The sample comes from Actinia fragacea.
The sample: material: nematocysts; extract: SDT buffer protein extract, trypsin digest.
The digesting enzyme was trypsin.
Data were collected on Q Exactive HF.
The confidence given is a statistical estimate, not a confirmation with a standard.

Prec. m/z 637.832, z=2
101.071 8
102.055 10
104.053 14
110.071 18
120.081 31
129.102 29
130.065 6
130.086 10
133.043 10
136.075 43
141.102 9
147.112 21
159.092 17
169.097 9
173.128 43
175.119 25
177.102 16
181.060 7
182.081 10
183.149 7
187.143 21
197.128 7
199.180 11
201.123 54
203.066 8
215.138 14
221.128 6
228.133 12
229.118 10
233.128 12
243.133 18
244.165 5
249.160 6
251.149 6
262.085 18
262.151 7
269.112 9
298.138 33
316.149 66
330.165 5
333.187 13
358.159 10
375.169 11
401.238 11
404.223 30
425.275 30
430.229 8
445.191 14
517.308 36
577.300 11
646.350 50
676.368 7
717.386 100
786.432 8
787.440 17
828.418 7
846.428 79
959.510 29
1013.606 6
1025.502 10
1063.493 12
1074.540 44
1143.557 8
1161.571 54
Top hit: ISDLEAELAASR
Reliability: 99%
Also possible: n/a
PTMs: none; Formula: C53H91N15O21; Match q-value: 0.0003; Protein match: Major antigen-like (LOC116302483, A0A6P8IMP2); Neutral mass: 1273.649 Da; Order not fixed by the main ion series: none
Marked peaks:
717.386,y7
846.428,y8
316.149,b3
201.123,b2
1161.571,y11
646.350,y6
1074.540,y10
173.128,a2
517.308,y5
298.138,b3-H2O
404.223,y4
959.510,y9
175.119,y1
243.133,int. LE
445.191,int. SDLE
215.138,int. LE-CO
333.187,y3
229.118,int. DL
102.055,imm(E)
358.159,int. DLE
203.066,int. SD
1143.557,y11-H2O
828.418,y8-H2O
262.151,y2